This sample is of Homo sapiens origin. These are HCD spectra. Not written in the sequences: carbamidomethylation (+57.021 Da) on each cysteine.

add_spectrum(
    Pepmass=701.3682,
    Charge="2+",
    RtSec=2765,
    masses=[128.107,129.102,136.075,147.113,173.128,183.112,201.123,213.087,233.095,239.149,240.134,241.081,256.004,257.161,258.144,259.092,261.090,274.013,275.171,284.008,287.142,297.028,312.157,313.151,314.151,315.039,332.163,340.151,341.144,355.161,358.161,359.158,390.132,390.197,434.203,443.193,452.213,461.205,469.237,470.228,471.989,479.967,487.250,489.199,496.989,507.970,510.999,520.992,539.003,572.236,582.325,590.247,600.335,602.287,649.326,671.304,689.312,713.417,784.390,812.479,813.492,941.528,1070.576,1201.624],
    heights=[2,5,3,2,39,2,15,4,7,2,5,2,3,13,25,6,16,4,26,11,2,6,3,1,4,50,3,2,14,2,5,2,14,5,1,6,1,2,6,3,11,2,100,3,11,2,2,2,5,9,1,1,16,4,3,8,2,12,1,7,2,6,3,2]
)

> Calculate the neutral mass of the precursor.
Subtract 1.00728 from the m/z and multiply the result by 2: 1400.722 Da.

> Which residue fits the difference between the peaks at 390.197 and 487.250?
Taking the difference yields 97.053, in agreement with proline (P), residue mass 97.053.

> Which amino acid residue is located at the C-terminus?
Lysine (K).

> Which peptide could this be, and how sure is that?
SIMEEVLIPDQK [almost certain]

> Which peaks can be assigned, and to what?
129.102 = y1-H2O; 147.113 = y1; 173.128 = a2; 183.112 = b2-H2O; 201.123 = b2; 213.087 = int PD; 233.095 = int ME-CO; 241.081 = int EE-H2O; 257.161 = y2-H2O; 258.144 = y2-NH3; 259.092 = int EE; 261.090 = int ME; 275.171 = y2; 314.151 = b3-H2O; 332.163 = b3; 340.151 = int EEV-H2O; 341.144 = int PDQ; 358.161 = int EEV; 390.132 = int MEE; 390.197 = y3; 443.193 = b4-H2O; 461.205 = b4; 469.237 = y4-H2O; 470.228 = y4-NH3; 487.250 = y4; 489.199 = int MEEV; 572.236 = b5-H2O; 582.325 = y5-H2O; 590.247 = b5; 600.335 = y5; 671.304 = b6-H2O; 689.312 = b6; 713.417 = y6; 784.390 = b7-H2O; 812.479 = y7; 941.528 = y8; 1070.576 = y9

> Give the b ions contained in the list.
b2, b3, b4, b5 and b6.

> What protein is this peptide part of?
F-box/LRR-repeat protein 3 (FBXL3, Q9UKT7), residues 391 to 402.

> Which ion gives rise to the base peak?
That peak, m/z 487.250, is y4: the last 4 residues (PDQK), charge 1+.

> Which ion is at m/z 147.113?
Ion: y1. m/z: 147.113. Corresponds to the last residue (K), charge 1+.